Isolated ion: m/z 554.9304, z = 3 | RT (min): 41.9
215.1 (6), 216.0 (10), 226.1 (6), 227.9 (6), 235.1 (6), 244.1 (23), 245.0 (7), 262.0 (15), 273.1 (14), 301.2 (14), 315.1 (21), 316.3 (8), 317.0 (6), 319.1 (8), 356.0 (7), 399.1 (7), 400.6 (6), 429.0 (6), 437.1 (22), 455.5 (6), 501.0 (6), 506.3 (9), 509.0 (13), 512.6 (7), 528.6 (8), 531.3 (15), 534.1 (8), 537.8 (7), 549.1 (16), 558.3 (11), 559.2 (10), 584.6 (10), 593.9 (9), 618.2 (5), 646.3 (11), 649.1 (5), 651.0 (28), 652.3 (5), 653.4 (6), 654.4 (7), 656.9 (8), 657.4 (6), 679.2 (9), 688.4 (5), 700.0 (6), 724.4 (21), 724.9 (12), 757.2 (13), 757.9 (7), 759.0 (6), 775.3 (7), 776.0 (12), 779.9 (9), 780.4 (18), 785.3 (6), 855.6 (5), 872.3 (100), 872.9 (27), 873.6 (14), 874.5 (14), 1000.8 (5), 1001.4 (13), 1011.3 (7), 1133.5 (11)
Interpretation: NTFNWKPEDTDAPK
P(correct): 99%
PTMs: none; Calculated mass: 1661.7686 Da; Cleavages seen: 9 of 13; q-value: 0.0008; Precursor neutral mass: 1661.769 Da; Peptide ends: one end was not made by the enzyme; Order not fixed by the main ion series: N1-T2, W5-K6, T10-D11, P13-K14
Fragment assignments: {"872.3": "y8", "651.0": "y11²⁺", "244.1": "y2", "437.1": "y8²⁺", "724.4": "y12²⁺", "315.1": "y3", "549.1": "p-H2O³⁺", "531.3": "y5", "509.0": "b8²⁺", "757.2": "y7-H2O", "646.3": "y6", "216.0": "b2", "593.9": "y10²⁺", "775.3": "y7", "226.1": "y2-H2O"}

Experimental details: Species of origin: Arabidopsis thaliana. Sample details: genotype: DCS5 overexpression (YFP tag); treatment: immunoprecipitation bait DCS5 (YFP tag). Proteins were proteolysed with trypsin. Acquired on Orbitrap Fusion with HCD. Fragment m/z values are accurate only to about 0.5.